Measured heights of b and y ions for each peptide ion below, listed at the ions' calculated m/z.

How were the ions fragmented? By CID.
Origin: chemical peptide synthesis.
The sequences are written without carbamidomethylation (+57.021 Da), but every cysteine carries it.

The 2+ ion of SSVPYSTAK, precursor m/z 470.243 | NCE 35
147.11 = 1 y(1)
175.07 = 3 b(2)
218.15 = 1 y(2)
274.14 = 10 b(3)
285.15 = 1 y(5)(2+)
319.20 = 1 y(3)
333.68 = 11 y(6)(2+)
371.19 = 1 b(4)
383.21 = 21 y(7)(2+)
406.23 = 1 y(4)
426.73 = 1 y(8)(2+)
534.26 = 1 b(5)
569.29 = 1 y(5)
621.29 = 1 b(6)
666.35 = 100 y(6)
722.34 = 1 b(7)
765.41 = 10 y(7)
793.37 = 1 b(8)
852.45 = 1 y(8)

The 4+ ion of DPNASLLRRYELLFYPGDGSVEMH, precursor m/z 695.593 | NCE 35
213.09 = 1 b(2)
258.12 = 1 y(4)(2+)
287.12 = 1 y(2)
301.63 = 1 y(5)(2+)
327.13 = 1 b(3)
330.14 = 1 y(6)(2+)
341.86 = 1 b(9)(3+)
387.66 = 1 y(7)(2+)
396.22 = 1 b(10)(3+)
398.17 = 1 b(4)
416.16 = 2 y(3)
416.17 = 2 y(8)(2+)
434.24 = 1 b(8)(2+)
439.23 = 1 b(11)(3+)
476.92 = 1 b(12)(3+)
485.20 = 1 b(5)
512.29 = 1 b(9)(2+)
515.23 = 5 y(4)
546.23 = 4 y(10)(2+)
563.64 = 2 b(14)(3+)
593.82 = 1 b(10)(2+)
598.28 = 1 b(6)
602.26 = 3 y(5)
618.00 = 10 b(15)(3+)
619.76 = 20 y(11)(2+)
638.30 = 1 y(16)(3+)
650.35 = 1 b(16)(3+)
658.34 = 1 b(11)(2+)
659.28 = 7 y(6)
669.35 = 3 b(17)(3+)
676.30 = 1 y(12)(2+)
707.70 = 1 b(18)(3+)
711.37 = 1 b(7)
714.88 = 1 b(12)(2+)
726.70 = 4 b(19)(3+)
728.03 = 1 y(18)(3+)
755.71 = 5 b(20)(3+)
765.72 = 1 y(19)(3+)
771.43 = 5 b(13)(2+)
774.31 = 3 y(7)
788.74 = 2 b(21)(3+)
794.74 = 1 y(20)(3+)
797.37 = 1 y(14)(2+)
818.41 = 1 y(21)(3+)
831.33 = 6 y(8)
831.75 = 6 b(22)(3+)
844.96 = 40 b(14)(2+)
856.43 = 1 y(22)(3+)
867.47 = 1 b(8)
875.43 = 1 b(23)(3+)
878.90 = 1 y(15)(2+)
888.78 = 1 y(23)(3+)
926.49 = 100 b(15)(2+)
928.38 = 13 y(9)
956.95 = 1 y(16)(2+)
1003.53 = 3 b(17)(2+)
1023.57 = 1 b(9)
1061.04 = 2 b(18)(2+)
1089.55 = 1 b(19)(2+)
1091.45 = 1 y(10)
1091.54 = 1 y(18)(2+)
1133.07 = 1 b(20)(2+)
1148.08 = 1 y(19)(2+)
1182.60 = 1 b(21)(2+)
1186.63 = 1 b(10)
1191.60 = 1 y(20)(2+)
1227.12 = 1 y(21)(2+)
1238.51 = 1 y(11)
1247.12 = 1 b(22)(2+)
1284.14 = 1 y(22)(2+)
1315.68 = 1 b(11)
1351.60 = 1 y(12)

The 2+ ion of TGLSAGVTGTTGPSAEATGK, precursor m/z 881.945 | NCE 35
272.16 = 1 b(3)
305.18 = 2 y(3)
359.19 = 1 b(4)
376.22 = 4 y(4)
430.23 = 3 b(5)
459.73 = 1 y(10)(2+)
487.25 = 2 b(6)
505.26 = 5 y(5)
510.25 = 1 y(11)(2+)
576.30 = 2 y(6)
586.32 = 12 b(7)
589.29 = 1 y(13)(2+)
638.82 = 1 y(14)(2+)
663.33 = 1 y(7)
667.33 = 1 y(15)(2+)
687.37 = 6 b(8)
702.85 = 2 y(16)(2+)
744.39 = 2 b(9)
746.37 = 12 y(17)(2+)
760.38 = 16 y(8)
802.91 = 12 y(18)(2+)
817.41 = 33 y(9)
831.42 = 1 y(19)(2+)
845.44 = 4 b(10)
918.45 = 22 y(10)
946.48 = 5 b(11)
1003.51 = 3 b(12)
1019.50 = 11 y(11)
1076.52 = 48 y(12)
1100.56 = 1 b(13)
1177.57 = 100 y(13)
1187.59 = 2 b(14)
1258.63 = 3 b(15)
1276.64 = 11 y(14)
1333.66 = 36 y(15)
1387.67 = 5 b(16)
1404.70 = 8 y(16)
1458.71 = 4 b(17)
1491.73 = 2 y(17)
1559.75 = 4 b(18)
1616.78 = 1 b(19)

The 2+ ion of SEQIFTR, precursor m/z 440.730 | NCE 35
175.12 = 6 y(1)
217.08 = 43 b(2)
268.66 = 1 y(4)(2+)
276.17 = 15 y(2)
332.69 = 43 y(5)(2+)
345.14 = 29 b(3)
397.21 = 3 y(6)(2+)
423.24 = 67 y(3)
458.22 = 26 b(4)
536.32 = 59 y(4)
605.29 = 9 b(5)
664.38 = 100 y(5)
706.34 = 6 b(6)
793.42 = 1 y(6)

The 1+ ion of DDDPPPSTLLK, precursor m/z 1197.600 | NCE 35
346.09 = 1 b(3)
373.28 = 1 y(3)
443.14 = 1 b(4)
474.33 = 1 y(4)
540.19 = 1 b(5)
561.36 = 1 y(5)
637.25 = 1 b(6)
658.41 = 3 y(6)
724.28 = 7 b(7)
755.47 = 3 y(7)
825.33 = 1 b(8)
852.52 = 100 y(8)
938.41 = 1 b(9)
967.55 = 2 y(9)
1051.49 = 2 b(10)
1082.57 = 2 y(10)

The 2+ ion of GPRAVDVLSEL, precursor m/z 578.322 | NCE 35
241.15 = 1 b(5)(2+)
261.14 = 8 y(2)
311.18 = 2 b(3)
348.18 = 19 y(3)
348.20 = 19 b(7)(2+)
382.22 = 1 b(4)
404.74 = 7 b(8)(2+)
448.25 = 7 b(9)(2+)
461.26 = 14 y(4)
481.29 = 8 b(5)
512.77 = 100 b(10)(2+)
549.81 = 1 y(10)(2+)
560.33 = 14 y(5)
596.32 = 6 b(6)
675.36 = 3 y(6)
695.38 = 22 b(7)
774.42 = 1 y(7)
808.47 = 57 b(8)
845.46 = 1 y(8)
895.50 = 31 b(9)
1001.56 = 1 y(9)
1024.54 = 7 b(10)

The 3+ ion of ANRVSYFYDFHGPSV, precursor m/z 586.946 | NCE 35
186.09 = 1 b(2)
205.12 = 2 y(2)
221.13 = 1 b(4)(2+)
264.65 = 1 b(5)(2+)
302.17 = 2 y(3)
322.16 = 2 y(6)(2+)
342.19 = 6 b(3)
346.18 = 4 b(6)(2+)
359.19 = 6 y(4)
419.71 = 43 b(7)(2+)
441.26 = 5 b(4)
461.21 = 58 y(8)(2+)
496.25 = 8 y(5)
528.29 = 18 b(5)
534.74 = 36 y(9)(2+)
558.76 = 26 b(9)(2+)
616.27 = 7 y(10)(2+)
632.29 = 4 b(10)(2+)
643.32 = 32 y(6)
659.79 = 2 y(11)(2+)
691.35 = 40 b(6)
700.82 = 18 b(11)(2+)
709.32 = 1 y(12)(2+)
729.33 = 22 b(12)(2+)
758.35 = 91 y(7)
777.86 = 23 b(13)(2+)
787.38 = 4 y(13)(2+)
821.38 = 100 b(14)(2+)
838.42 = 52 b(7)
844.40 = 2 y(14)(2+)
921.41 = 83 y(8)
1001.48 = 5 b(8)
1068.48 = 10 y(9)
1116.51 = 3 b(9)
1231.54 = 1 y(10)
1263.58 = 1 b(10)
1318.57 = 1 y(11)
1400.64 = 1 b(11)

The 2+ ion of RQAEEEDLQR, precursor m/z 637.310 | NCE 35
330.67 = 1 y(5)(2+)
416.26 = 100 y(3)
459.71 = 1 y(7)(2+)
485.25 = 17 b(4)
486.23 = 5 b(8)(2+)
495.23 = 1 y(8)(2+)
531.29 = 21 y(4)
550.25 = 1 b(9)(2+)
559.26 = 1 y(9)(2+)
614.29 = 16 b(5)
660.33 = 16 y(5)
743.33 = 22 b(6)
789.37 = 15 y(6)
858.36 = 92 b(7)
918.42 = 4 y(7)
971.44 = 17 b(8)
989.45 = 14 y(8)
1099.50 = 26 b(9)
1117.51 = 15 y(9)

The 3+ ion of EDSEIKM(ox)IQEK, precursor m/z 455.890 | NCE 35
147.11 = 3 y(1)
202.61 = 1 y(3)(2+)
245.08 = 1 b(2)
259.15 = 3 y(4)(2+)
276.16 = 7 y(2)
332.67 = 5 y(5)(2+)
396.72 = 100 y(6)(2+)
404.21 = 21 y(3)
425.19 = 24 b(7)(2+)
453.26 = 3 y(7)(2+)
461.15 = 1 b(4)
481.73 = 1 b(8)(2+)
517.30 = 26 y(4)
517.78 = 26 y(8)(2+)
561.30 = 26 y(9)(2+)
574.24 = 7 b(5)
610.28 = 3 b(10)(2+)
618.81 = 5 y(10)(2+)
664.33 = 17 y(5)
702.33 = 1 b(6)
792.43 = 1 y(6)
849.37 = 1 b(7)
905.51 = 1 y(7)
1090.51 = 1 b(9)